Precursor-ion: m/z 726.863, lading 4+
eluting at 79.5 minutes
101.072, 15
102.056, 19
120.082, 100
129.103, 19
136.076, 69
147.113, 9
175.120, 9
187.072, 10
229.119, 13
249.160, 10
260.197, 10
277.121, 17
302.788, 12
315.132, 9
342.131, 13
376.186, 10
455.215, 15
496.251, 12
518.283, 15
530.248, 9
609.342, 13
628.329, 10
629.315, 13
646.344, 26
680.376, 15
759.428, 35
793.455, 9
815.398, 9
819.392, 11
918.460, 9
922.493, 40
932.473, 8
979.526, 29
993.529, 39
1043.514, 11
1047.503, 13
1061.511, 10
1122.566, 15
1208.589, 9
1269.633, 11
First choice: EDSYKPIVEFIDAQFEAYLQEELK
Confidence: secure, 99%
Lower-ranked matches: nothing close
Modifications: none
Elemental formula: C134H198N28O44
Matched intensity: 75%
Backbone bonds with an ion: 12 of 23
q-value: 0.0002
Precursor neutral mass: 2903.423 Da
Stretches of unproven order: E1-V8, I11-Q14
Fragment annotation: [(120.082, "immonium F"), (136.076, "immonium Y"), (922.493, "y7"), (993.529, "y8"), (759.428, "y6"), (646.344, "y5"), (102.056, "a1"), (129.103, "y1-H2O"), (277.121, "int EF"), (1122.566, "y9"), (101.072, "immonium Q"), (518.283, "y4"), (629.315, "y5-NH3"), (229.119, "int VE"), (1043.514, "b9-H2O"), (1269.633, "y10"), (628.329, "y5-H2O"), (1061.511, "b9"), (260.197, "y2"), (376.186, "int VEF"), (187.072, "int DA"), (815.398, "b7-H2O"), (315.132, "int DAQ"), (147.113, "y1"), (1208.589, "b10"), (932.473, "b8")]

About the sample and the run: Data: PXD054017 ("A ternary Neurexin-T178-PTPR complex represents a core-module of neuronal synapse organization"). Organisms in this study: Mus musculus and Rattus norvegicus. Protease for the digest: trypsin. MS/MS fragmentation: HCD.